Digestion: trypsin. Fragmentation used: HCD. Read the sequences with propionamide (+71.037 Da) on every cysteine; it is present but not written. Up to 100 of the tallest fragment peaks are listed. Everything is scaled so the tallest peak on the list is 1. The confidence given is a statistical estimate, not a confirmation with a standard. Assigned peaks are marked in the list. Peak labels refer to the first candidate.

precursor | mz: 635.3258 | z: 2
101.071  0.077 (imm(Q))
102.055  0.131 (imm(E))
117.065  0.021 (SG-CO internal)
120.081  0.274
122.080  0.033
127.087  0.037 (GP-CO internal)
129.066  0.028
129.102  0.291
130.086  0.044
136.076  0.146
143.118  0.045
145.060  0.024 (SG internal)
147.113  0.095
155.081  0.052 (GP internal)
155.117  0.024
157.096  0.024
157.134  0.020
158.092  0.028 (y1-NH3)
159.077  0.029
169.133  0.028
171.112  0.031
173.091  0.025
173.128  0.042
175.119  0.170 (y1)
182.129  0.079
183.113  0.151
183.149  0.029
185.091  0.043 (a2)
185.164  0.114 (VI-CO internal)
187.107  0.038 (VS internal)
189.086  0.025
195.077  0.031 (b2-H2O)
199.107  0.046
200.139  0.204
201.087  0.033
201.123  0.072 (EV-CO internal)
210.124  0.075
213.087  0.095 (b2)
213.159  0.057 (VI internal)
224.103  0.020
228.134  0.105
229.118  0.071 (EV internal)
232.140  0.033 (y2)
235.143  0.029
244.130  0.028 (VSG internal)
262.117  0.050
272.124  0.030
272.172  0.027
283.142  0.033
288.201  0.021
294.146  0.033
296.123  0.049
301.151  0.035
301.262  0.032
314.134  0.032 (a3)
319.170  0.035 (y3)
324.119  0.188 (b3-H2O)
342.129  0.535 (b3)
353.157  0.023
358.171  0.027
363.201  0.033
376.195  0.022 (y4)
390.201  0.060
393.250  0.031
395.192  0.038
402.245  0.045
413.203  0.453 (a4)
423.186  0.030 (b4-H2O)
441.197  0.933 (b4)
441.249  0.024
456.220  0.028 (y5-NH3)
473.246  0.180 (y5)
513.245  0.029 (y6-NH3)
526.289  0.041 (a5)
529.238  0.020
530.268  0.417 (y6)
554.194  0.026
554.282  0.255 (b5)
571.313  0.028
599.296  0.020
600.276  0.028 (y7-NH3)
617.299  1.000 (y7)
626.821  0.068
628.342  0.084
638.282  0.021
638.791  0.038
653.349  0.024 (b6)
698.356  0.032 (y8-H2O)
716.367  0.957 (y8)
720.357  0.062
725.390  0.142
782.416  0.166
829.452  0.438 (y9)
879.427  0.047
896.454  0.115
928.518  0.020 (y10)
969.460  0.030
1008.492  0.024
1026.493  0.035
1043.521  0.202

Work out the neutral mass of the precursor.
1268.637 Da, obtained as 2 × (m/z − 1.00728).

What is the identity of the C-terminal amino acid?
Residue: arginine (R).

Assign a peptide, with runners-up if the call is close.
[Gln->pyro-Glu]-QTEVIVSGPGSGR
Match confidence: 0.99
Other candidates: none

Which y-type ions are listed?
y1, y2, y3, y4, y5, y6, y7, y8, y9 and y10.

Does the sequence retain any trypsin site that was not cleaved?
It has none.

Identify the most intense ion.
At m/z 617.299 the ion is y7, which denotes the last 7 residues (SGPGSGR), charge 1+.